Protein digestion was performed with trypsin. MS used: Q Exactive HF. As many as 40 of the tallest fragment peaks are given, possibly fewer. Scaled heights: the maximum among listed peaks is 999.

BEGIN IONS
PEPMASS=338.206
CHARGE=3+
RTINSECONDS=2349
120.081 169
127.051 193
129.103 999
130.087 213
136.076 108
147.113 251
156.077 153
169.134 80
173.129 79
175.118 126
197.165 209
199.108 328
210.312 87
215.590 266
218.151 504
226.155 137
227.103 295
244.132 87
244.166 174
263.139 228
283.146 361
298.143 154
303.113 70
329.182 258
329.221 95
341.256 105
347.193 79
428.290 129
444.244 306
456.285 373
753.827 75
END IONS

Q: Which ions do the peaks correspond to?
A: y1 at 147.113 | y2 at 218.151 | y3 at 347.193 | y4 at 444.244 | b3 at 341.256 | b4 at 456.285 | y1-H2O at 129.103 | y1-NH3 at 130.087 | y3-H2O at 329.182 | a4 at 428.290 | int PEA at 298.143

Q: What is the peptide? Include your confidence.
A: KIVDIPEAK - confident

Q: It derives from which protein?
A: SMP-30/Gluconolactonase/LRE-like region domain-containing protein (IFM46972_03115, A0A8H3NC31, Aspergillus udagawae), residues 173 to 181; it is shared, with other genes numbering 7.